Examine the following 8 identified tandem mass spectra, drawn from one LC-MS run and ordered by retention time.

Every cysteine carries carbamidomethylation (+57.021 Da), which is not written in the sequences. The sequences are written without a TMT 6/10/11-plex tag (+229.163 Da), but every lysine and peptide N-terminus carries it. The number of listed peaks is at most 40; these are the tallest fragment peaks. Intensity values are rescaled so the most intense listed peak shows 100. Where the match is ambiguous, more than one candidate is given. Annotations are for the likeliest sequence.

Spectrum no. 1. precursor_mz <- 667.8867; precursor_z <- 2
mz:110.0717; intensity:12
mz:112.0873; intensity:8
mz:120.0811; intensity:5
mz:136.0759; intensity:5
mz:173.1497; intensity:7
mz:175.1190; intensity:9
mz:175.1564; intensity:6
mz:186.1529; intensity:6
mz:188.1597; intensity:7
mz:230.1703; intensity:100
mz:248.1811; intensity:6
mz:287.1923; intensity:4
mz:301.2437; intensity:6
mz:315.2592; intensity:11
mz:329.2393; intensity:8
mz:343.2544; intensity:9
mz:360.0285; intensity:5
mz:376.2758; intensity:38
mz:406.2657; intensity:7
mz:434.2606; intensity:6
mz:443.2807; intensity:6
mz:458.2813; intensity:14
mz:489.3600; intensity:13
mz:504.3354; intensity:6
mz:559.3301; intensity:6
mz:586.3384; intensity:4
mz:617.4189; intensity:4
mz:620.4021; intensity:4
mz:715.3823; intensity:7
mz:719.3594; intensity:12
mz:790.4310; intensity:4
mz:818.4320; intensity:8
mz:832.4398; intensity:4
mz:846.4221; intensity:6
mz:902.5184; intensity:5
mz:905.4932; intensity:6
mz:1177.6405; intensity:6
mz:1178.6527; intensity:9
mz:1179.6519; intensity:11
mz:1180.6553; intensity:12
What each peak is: 230.1703 (cleaved tag), 376.2758 (y1), 458.2813 (b2), 489.3600 (y2), 315.2592 (a1), 343.2544 (b1), 818.4320 (a5), 715.3823 (b4), 846.4221 (b5), 586.3384 (b3), 620.4021 (y3)
Proposed peptides: {"IDQEMLK": "99%"}
Cleavages seen: 6 of 6
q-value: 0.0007
Organism: Danio rerio

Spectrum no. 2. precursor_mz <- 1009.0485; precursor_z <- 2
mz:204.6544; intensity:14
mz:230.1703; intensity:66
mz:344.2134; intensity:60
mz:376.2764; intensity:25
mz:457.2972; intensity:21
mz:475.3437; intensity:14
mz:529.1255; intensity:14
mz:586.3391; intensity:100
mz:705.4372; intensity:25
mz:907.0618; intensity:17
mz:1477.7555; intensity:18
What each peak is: 586.3391 (b3), 230.1703 (cleaved tag), 344.2134 (b1), 376.2764 (y1), 705.4372 (y4), 457.2972 (b2), 475.3437 (y2)
Proposed peptides: {"NLEPEWTAAATEVK": "90%"}
Cleavages seen: 6 of 13
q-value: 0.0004
Organism: Danio rerio

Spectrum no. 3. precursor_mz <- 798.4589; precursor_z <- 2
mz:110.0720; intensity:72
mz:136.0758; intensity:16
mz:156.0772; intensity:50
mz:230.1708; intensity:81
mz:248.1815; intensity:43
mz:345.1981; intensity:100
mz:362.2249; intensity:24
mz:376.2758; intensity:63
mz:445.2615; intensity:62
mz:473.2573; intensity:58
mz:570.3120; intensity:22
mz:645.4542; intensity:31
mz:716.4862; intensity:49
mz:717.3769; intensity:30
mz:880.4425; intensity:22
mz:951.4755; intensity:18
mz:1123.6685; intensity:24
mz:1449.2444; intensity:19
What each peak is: 345.1981 (b1), 230.1708 (cleaved tag), 376.2758 (y1), 445.2615 (a2), 473.2573 (b2), 716.4862 (y5), 645.4542 (y4), 717.3769 (b4), 1123.6685 (y8), 570.3120 (b3), 880.4425 (b5), 951.4755 (b6), 136.0758 (imm(Y))
Proposed peptides: {"DQPFYAGLVK": "99%"}
Cleavages seen: 7 of 9
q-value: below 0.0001
Organism: Danio rerio

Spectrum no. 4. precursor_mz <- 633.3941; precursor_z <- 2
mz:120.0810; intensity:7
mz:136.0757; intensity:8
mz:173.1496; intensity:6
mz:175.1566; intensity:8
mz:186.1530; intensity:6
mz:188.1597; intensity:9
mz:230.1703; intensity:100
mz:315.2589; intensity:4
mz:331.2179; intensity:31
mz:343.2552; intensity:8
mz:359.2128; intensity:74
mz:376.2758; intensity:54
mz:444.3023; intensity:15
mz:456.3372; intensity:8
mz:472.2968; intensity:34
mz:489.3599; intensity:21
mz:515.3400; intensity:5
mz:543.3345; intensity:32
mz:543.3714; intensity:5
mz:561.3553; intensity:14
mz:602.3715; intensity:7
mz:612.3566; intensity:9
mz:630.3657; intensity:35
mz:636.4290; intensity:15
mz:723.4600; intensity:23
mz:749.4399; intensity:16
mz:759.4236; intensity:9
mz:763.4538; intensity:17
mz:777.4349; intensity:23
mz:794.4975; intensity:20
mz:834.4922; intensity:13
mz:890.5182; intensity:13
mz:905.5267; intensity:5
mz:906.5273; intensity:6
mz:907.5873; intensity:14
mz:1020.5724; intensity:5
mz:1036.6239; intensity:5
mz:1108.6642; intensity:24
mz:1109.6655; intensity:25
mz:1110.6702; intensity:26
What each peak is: 230.1703 (cleaved tag), 359.2128 (b1), 376.2758 (y1), 630.3657 (b4), 472.2968 (b2), 543.3345 (b3), 331.2179 (a1), 723.4600 (y4), 777.4349 (b5), 489.3599 (y2), 794.4975 (y5), 749.4399 (a5), 636.4290 (y3), 444.3023 (a2), 907.5873 (y6), 890.5182 (b6), 759.4236 (b5-H2O), 612.3566 (b4-H2O), 602.3715 (a4), 120.0810 (imm(F)), 515.3400 (a3)
Proposed peptides: {"ELASFLK": "99%"}
Cleavages seen: 6 of 6
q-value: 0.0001
Organism: Danio rerio
Probable co-eluting peptide: LISYGAANMLAGQK [z=3] - 456.3372 (b2), 543.3714 (b3), 561.3553 (y3), 763.4538 (b5), 834.4922 (b6), 905.5267 (b7)

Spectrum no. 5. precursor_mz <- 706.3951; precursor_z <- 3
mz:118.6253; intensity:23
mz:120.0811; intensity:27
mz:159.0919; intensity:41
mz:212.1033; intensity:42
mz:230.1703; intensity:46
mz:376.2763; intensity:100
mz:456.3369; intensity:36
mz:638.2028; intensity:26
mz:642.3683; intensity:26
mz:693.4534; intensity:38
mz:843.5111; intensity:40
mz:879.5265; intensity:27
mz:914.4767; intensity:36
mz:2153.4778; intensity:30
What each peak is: 376.2763 (y1), 230.1703 (cleaved tag), 212.1033 (int PGG), 159.0919 (imm(W)), 693.4534 (y4), 914.4767 (b7), 120.0811 (imm(F)), 879.5265 (y5), 642.3683 (b4)
Proposed peptides: {"VTPDSNAPGGLWGFIK": "90%"}
Cleavages seen: 5 of 15
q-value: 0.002
Organism: Danio rerio

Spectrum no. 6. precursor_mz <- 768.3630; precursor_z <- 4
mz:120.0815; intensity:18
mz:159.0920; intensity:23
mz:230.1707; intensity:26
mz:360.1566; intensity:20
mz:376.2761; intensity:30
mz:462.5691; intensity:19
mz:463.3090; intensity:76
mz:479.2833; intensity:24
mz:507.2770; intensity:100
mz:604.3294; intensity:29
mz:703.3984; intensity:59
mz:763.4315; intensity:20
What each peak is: 507.2770 (b2), 463.3090 (y2), 703.3984 (b4), 376.2761 (y1), 604.3294 (b3), 230.1707 (cleaved tag), 479.2833 (a2), 159.0920 (imm(W)), 763.4315 (y4), 360.1566 (int DPF), 120.0815 (imm(F))
Proposed peptides: {"NYPVQSIEDPFDQDDWENWSK": "90%"}
Cleavages seen: 6 of 20
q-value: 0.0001
Organism: Danio rerio

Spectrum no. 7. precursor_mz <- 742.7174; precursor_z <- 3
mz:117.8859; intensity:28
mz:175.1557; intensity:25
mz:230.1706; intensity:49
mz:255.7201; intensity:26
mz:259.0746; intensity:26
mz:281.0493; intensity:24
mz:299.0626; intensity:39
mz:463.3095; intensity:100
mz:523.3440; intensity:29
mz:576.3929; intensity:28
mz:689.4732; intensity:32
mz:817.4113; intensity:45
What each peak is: 463.3095 (y2), 230.1706 (cleaved tag), 817.4113 (b5), 689.4732 (y4), 576.3929 (y3)
Proposed peptides: {"EIESEIDSEM[+15.9949]ELISK": "90%"}
Cleavages seen: 4 of 14
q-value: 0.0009
Organism: Danio rerio

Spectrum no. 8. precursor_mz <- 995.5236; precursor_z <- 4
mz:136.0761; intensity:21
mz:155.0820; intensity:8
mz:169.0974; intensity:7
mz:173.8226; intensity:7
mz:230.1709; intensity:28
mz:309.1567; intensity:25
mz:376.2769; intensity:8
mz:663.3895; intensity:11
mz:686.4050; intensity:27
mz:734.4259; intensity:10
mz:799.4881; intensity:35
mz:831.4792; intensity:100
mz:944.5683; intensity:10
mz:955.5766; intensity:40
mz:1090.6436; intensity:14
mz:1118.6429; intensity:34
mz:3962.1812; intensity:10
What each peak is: 831.4792 (y6), 955.5766 (b8), 799.4881 (b6), 1118.6429 (b9), 230.1709 (cleaved tag), 686.4050 (b5), 136.0761 (imm(Y)), 1090.6436 (a9), 663.3895 (y4), 734.4259 (y5), 944.5683 (y7), 376.2769 (y1), 155.0820 (int PG), 169.0974 (int PA)
Proposed peptides: {"LANGTIVGYPGATAYEGNILEAECDILIPAASEK": "90%"}
Cleavages seen: 9 of 33
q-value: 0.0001
Organism: Danio rerio

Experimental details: In terms of species, the sample is from Danio rerio. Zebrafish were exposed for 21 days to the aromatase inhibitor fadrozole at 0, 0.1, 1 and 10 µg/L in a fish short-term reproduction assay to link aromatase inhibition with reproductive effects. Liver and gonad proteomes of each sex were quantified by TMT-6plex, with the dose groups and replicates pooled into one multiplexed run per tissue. Experimental condition: material: testis; time: 21 days exposure. The proteins had been digested by trypsin. What were the spectra measured on? Q Exactive.